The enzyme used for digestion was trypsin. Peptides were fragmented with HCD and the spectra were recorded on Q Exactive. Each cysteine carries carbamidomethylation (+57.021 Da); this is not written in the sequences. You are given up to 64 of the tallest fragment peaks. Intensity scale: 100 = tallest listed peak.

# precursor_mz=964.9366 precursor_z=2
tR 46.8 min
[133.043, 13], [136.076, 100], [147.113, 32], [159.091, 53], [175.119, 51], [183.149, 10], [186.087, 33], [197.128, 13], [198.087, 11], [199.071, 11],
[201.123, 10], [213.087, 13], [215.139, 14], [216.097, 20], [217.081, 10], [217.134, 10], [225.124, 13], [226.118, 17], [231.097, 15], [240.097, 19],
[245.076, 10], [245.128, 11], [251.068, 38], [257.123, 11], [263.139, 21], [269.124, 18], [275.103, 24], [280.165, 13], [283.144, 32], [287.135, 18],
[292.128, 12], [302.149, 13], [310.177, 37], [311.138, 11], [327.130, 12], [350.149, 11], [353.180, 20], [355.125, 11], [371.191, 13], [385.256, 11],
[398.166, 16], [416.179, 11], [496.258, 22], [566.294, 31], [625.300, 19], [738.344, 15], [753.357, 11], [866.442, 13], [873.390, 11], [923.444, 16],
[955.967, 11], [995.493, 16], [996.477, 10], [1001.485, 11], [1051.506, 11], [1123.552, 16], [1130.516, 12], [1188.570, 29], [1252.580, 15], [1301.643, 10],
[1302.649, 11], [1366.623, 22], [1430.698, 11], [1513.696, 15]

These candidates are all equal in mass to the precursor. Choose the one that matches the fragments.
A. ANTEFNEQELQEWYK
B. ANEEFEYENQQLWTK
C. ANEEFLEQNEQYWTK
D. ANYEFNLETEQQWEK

Select A (ANTEFNEQELQEWYK).

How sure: 99%
Interpreted peaks: 136.076 immonium Y | 147.113 y(1) | 159.091 immonium W | 186.087 b(2) | 269.124 b(3)-H2O | 287.135 b(3) | 310.177 y(2) | 353.180 int. QEL-H2O | 371.191 int. QEL | 398.166 b(4)-H2O | 416.179 b(4) | 496.258 y(3) | 625.300 y(4) | 753.357 y(5) | 866.442 y(6) | 995.493 y(7) | 1123.552 y(8) | 1252.580 y(9) | 1366.623 y(10) | 1513.696 y(11)